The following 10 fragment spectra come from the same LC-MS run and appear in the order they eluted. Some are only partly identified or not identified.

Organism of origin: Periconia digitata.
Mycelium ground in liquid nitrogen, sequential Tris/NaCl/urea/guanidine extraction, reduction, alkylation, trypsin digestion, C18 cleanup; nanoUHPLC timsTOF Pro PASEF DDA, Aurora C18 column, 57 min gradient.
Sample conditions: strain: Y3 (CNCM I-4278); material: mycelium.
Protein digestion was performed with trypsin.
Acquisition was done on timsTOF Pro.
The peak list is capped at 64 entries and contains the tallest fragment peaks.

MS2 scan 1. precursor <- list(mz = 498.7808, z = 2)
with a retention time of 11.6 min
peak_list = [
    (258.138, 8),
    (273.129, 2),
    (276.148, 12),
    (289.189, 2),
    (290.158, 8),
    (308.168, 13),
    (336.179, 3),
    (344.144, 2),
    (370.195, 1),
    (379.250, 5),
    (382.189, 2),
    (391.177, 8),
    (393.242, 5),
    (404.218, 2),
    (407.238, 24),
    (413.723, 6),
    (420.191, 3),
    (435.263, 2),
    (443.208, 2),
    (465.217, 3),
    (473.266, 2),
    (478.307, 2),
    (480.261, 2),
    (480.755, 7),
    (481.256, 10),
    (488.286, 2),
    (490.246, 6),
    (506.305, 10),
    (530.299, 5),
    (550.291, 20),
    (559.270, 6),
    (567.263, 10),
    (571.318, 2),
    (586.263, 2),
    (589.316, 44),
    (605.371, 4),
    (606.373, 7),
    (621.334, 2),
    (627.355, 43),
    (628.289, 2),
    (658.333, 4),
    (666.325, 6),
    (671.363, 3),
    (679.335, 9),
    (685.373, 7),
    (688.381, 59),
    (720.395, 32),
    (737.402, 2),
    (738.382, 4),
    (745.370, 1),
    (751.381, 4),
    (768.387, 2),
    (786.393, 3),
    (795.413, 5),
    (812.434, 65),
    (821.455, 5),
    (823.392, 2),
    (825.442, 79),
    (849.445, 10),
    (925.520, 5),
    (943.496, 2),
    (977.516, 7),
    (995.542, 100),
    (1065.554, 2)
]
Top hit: GIHVVVDEK selected as M+1 (confident, 99%)
Monoisotopic mass: 994.5447 Da
Bonds covered: 7 of 8
What each peak is:
995.54 precursor
825.44 y7
688.38 y6
589.32 y5
720.40 b7
407.24 b4
308.17 b3
276.15 y2
849.45 b8
506.31 b5
290.16 b3-H2O
391.18 y3
258.14 y2-H2O
606.37 b6 isotope
490.25 y4
605.37 b6
671.36 y6-NH3
336.18 y6-NH3++
404.22 y7-H2O++
344.14 int(VDE)
478.31 a5
443.21 int(VVDE)
488.29 b5-H2O

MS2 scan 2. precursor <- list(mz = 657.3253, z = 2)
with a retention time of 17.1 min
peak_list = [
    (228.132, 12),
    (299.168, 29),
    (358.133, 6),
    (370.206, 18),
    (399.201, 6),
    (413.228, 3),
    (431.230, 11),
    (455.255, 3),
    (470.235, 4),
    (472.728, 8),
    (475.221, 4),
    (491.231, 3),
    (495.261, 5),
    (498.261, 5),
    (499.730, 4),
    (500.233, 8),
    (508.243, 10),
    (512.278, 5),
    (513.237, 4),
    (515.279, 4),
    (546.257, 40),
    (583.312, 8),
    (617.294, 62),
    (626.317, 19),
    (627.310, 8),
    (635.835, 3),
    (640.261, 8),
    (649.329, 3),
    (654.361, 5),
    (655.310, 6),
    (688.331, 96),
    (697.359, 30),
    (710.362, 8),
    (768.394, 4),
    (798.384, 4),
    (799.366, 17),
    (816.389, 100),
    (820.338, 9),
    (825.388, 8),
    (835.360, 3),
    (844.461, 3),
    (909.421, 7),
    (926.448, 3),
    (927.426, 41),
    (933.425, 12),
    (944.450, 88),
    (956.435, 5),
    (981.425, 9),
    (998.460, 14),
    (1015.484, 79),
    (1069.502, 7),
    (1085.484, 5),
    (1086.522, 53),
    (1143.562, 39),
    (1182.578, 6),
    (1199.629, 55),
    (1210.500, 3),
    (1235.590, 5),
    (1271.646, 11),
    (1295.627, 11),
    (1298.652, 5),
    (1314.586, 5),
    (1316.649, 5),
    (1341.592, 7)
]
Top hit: [Carbamyl]-ALAAQQAADQQR (fairly confident, 85%)
Monoisotopic mass: 1312.6484 Da
Precursor mass error: -9.4 ppm
Bonds covered: 8 of 11
What each peak is:
816.39 y7
688.33 y6
944.45 y8
1015.48 y9
617.29 y5
1086.52 y10
927.43 y8-NH3
546.26 y4
697.36 b7
299.17 b3
626.32 b6
370.21 b4
799.37 y7-NH3
998.46 y9-NH3
228.13 b2
431.23 y3
508.24 y9++
472.73 y8++
1069.50 y10-NH3
1182.58 y11-NH3
498.26 b5
768.39 b8
798.38 y7-H2O
499.73 y9-NH3++
926.45 y8-H2O

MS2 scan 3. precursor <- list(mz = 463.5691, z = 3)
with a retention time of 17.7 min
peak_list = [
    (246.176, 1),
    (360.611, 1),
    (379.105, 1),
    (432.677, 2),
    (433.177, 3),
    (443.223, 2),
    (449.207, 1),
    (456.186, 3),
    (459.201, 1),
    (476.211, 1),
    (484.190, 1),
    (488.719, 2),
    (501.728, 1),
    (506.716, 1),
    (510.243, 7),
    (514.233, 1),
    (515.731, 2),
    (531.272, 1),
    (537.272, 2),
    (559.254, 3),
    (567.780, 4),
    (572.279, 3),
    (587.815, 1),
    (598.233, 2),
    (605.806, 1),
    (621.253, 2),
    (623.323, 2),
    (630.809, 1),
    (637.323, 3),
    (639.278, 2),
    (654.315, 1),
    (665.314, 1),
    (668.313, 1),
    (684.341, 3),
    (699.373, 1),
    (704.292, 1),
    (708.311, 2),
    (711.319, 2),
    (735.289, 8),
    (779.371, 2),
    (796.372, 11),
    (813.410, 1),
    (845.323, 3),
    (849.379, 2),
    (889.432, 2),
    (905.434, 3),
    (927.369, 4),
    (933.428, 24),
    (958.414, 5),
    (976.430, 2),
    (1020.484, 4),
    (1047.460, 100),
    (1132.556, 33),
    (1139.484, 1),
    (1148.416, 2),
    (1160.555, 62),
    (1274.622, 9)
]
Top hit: ALQHSMQHNLLP (fairly confident, 95%)
Monoisotopic mass: 1387.7031 Da
Precursor mass error: -12.6 ppm
Bonds covered: 7 of 11
What each peak is:
1047.46 b9
1160.56 b10
1132.56 a10
933.43 b8
796.37 b7
637.32 b11++
905.43 a8
515.73 b9-NH3++
537.27 b5
668.31 b6
484.19 int(QHSM)

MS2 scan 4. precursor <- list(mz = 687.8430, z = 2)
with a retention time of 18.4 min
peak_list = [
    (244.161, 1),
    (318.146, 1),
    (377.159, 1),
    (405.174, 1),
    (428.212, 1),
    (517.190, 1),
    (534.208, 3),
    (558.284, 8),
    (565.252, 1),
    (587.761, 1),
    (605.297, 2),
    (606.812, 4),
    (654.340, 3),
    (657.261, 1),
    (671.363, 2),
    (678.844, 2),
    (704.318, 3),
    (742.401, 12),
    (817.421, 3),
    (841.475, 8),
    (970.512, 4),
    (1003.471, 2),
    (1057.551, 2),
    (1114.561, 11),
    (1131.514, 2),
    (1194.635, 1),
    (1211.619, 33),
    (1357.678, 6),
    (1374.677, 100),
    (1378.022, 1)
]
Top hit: YPGSEVAIGEQPK (confident, 99%)
Monoisotopic mass: 1373.6827 Da
Precursor mass error: -8.2 ppm
Bonds covered: 10 of 12
What each peak is:
1374.68 precursor
1211.62 y12
742.40 y7
1114.56 y11
558.28 y5
841.48 y8
970.51 y9
704.32 b7
817.42 b8
534.21 b5
654.34 y6-NH3
671.36 y6
1003.47 b10
1057.55 y10
678.84 precursor-H2O++
1131.51 b11
318.15 b3
244.16 y2
428.21 int(IGEQ)
405.17 b4

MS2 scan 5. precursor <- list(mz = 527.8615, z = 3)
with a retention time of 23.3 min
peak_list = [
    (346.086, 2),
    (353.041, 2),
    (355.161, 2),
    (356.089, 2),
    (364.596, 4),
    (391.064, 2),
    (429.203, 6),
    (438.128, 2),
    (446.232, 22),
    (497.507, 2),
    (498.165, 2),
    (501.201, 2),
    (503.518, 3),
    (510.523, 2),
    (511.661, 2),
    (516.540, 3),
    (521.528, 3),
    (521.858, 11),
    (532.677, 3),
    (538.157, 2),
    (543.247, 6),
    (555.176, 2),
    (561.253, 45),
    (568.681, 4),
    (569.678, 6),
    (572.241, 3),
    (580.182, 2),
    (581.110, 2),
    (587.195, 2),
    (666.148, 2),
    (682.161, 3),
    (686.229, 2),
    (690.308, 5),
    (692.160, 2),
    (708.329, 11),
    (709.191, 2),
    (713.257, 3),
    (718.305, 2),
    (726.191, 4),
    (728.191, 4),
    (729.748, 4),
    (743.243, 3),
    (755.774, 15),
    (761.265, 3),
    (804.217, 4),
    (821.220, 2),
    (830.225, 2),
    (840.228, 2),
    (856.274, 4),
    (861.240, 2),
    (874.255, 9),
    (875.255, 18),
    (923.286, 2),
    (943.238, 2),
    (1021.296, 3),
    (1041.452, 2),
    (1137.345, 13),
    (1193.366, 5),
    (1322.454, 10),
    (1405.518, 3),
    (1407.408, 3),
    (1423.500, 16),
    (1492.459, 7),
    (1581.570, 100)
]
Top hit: ASTNNGEFFDGVDR with an iron(III) ion in place of three protons (+52.911 Da); the site is not settled (fairly confident, 90%)
What each peak is:
1581.57 precursor
561.25 y5
446.23 y4
1423.50 y12
755.77 y13++
708.33 y6
521.86 precursor-H2O+++
1322.45 y11
874.26 b8
543.25 y5-H2O
429.20 y4-NH3
690.31 y6-H2O
1193.37 b11

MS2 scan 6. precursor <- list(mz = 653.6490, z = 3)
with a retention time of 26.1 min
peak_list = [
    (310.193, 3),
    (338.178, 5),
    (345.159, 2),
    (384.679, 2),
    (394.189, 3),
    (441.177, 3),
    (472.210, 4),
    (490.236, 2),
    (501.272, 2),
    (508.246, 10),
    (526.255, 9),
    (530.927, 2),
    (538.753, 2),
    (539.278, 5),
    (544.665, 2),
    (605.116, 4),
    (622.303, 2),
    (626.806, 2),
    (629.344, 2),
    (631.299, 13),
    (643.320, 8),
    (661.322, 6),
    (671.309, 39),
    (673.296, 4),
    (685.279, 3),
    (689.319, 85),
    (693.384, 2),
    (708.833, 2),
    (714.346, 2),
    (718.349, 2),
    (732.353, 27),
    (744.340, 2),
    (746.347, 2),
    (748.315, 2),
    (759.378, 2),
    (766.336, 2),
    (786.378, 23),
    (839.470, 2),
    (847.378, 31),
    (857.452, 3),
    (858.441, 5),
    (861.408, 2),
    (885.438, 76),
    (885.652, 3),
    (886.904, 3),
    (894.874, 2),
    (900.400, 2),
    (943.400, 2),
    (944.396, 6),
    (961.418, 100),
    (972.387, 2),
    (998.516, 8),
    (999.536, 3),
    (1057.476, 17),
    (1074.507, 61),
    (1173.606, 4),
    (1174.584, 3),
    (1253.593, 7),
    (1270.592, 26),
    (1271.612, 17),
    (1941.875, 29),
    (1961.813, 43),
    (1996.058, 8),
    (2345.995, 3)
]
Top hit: SHLSTYPVLNDTYSAYK (confident, 99%)
Monoisotopic mass: 1957.9422 Da
Precursor mass error: -8.7 ppm
Bonds covered: 10 of 16
What each peak is:
961.42 y8
689.32 b6
885.44 b8
1074.51 y9
671.31 b6-H2O
847.38 y7
732.35 y6
786.38 b7
1057.48 y9-NH3
631.30 y5
508.25 b5-H2O
526.26 b5
998.52 b9
1253.59 y11-NH3
661.32 a6
944.40 y8-NH3
539.28 int(PVLND)
338.18 b3
472.21 y8-H2O++
310.19 a3
384.68 b7-H2O++
626.81 y11-H2O++
943.40 y8-H2O
746.35 b13++
708.83 y12-NH3++
345.16 b6++
714.35 y6-H2O

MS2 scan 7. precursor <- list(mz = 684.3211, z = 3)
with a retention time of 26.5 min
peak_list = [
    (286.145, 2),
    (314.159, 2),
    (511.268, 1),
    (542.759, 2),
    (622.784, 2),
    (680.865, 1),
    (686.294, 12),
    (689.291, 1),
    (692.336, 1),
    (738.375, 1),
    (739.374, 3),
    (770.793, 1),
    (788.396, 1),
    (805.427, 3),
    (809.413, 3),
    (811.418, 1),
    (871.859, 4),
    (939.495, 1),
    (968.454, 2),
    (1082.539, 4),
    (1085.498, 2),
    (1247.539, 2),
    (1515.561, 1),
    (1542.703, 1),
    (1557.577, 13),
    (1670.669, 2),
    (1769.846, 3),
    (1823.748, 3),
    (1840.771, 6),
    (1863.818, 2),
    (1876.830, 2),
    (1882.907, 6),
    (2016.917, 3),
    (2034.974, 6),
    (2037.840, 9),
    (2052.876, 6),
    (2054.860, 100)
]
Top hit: QIAHGGGALYNC[Carbamidomethyl]ADLTFSR (fairly confident, 90%)
Monoisotopic mass: 2049.9691 Da
Precursor mass error: -13.4 ppm
Bonds covered: 6 of 18
What each peak is:
1082.54 b11
809.41 y7
805.43 b9
1876.83 b18
788.40 b9-NH3
692.34 b8
738.38 y6

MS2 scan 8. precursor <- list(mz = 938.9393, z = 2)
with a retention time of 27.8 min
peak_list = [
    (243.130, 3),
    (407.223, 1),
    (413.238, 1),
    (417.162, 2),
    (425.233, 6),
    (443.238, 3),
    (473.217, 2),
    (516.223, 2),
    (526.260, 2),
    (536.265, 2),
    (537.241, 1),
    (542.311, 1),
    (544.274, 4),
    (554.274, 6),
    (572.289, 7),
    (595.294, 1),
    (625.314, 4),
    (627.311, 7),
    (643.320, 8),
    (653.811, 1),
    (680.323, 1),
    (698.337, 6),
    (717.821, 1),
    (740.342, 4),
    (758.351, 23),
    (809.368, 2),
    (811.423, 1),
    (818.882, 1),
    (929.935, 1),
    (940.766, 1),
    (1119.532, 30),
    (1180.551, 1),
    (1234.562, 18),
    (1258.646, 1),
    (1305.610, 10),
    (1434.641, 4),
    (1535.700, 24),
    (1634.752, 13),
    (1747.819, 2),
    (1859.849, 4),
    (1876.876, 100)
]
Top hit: ELVTEADPN[Ammonia-loss]GGIATYSTR (leaning, 70%)
What each peak is:
1876.88 precursor
1119.53 y11
1535.70 y15
758.35 b7
1234.56 y12
1634.75 y16
1305.61 y13
643.32 b6
627.31 y5
572.29 b5
554.27 b5-H2O
698.34 y6
425.23 b4-H2O
1434.64 y14
740.34 b7-H2O
625.31 b6-H2O
243.13 b2
443.24 b4
526.26 y4
1747.82 y17
809.37 y16-NH3++
811.42 y7
929.94 precursor-H2O++
680.32 y6-H2O
717.82 y14++

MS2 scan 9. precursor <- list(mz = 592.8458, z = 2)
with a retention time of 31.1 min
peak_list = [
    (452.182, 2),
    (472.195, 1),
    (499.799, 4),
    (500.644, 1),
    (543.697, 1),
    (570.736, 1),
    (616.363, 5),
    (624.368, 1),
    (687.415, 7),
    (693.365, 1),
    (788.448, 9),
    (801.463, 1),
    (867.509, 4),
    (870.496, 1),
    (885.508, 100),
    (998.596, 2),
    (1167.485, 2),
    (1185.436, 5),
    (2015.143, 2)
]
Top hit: SVIPTALLQSR (fairly confident, 90%)
Monoisotopic mass: 1183.6925 Da
Precursor mass error: -13.0 ppm
Bonds covered: 5 of 10
What each peak is:
885.51 y8
788.45 y7
687.42 y6
616.36 y5
867.51 y8-H2O
499.80 y9++
998.60 y9
624.37 int(PTALLQ)

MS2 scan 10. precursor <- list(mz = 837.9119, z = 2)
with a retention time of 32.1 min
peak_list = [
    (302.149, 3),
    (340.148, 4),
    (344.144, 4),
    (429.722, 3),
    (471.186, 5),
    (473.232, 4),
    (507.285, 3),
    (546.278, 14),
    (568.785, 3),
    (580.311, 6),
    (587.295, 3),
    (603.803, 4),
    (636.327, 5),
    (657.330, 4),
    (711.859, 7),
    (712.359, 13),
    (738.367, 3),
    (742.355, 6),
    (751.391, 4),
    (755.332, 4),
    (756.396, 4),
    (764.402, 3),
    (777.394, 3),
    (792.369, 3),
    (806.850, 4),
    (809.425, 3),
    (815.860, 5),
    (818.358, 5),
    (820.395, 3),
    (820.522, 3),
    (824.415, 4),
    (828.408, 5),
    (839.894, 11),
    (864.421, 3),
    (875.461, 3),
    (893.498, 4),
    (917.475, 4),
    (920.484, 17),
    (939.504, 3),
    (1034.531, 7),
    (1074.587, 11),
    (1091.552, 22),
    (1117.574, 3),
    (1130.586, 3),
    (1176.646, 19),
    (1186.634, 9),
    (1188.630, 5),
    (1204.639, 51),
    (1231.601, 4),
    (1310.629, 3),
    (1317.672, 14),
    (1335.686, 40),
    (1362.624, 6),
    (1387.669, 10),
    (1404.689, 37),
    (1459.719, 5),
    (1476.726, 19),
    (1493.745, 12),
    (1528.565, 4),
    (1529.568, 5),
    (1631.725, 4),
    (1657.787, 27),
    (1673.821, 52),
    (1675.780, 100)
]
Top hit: GLTHVQNGLNGLMSAY (fairly confident, 90%)
Monoisotopic mass: 1673.8195 Da
Precursor mass error: -6.1 ppm
Bonds covered: 7 of 15
What each peak is:
1204.64 b12
1335.69 b13
1404.69 b14-H2O
1091.55 b11
1176.65 a12
1476.73 b15-NH3
920.48 b9
1317.67 b13-H2O
546.28 b11++
1493.75 b15
1186.63 b12-H2O
1034.53 b10
711.86 b14++
471.19 y4
755.33 y7
340.15 y3
302.15 int(GLM)
738.37 b15-H2O++